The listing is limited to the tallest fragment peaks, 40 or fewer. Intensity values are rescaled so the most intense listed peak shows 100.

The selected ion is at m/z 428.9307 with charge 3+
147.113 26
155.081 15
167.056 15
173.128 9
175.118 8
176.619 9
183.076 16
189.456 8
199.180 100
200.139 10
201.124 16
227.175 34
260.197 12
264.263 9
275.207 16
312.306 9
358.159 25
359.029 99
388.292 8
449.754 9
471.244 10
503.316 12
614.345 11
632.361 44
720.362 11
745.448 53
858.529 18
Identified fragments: y1 +K 147.113 | y2 +K 275.207 | y3 +I 388.292 | y4 +D 503.316 | y5 +E 632.361 | y6 +L 745.448 | y7 +L 858.529 | y5-H2O 614.345 | b2-H2O 183.076 | internal LED 358.159 | internal LLED 471.244
Interpretation: EALLLLEDIKK
Estimated probability: 99%
Modifications: none
Monoisotopic mass: 1283.7701 Da
Mass error: +0.2 ppm
Explained intensity: 39%
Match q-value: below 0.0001
From protein: Mitochondrial ribonuclease P catalytic subunit (PRORP, O15091)
Position in protein: 228-238
Species: Homo sapiens
Measured neutral mass: 1283.770 Da
Order not shown by the fragments: E1-L4

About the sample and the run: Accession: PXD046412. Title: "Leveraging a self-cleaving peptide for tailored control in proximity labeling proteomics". Species of origin: Homo sapiens. Conditions of this sample: material: cells; extract: streptavidin pull-down of biotinylated proteins. Cleaved with trypsin. The measurements were made on Q Exactive HF. Note that fragments of known charge are reported as if singly charged.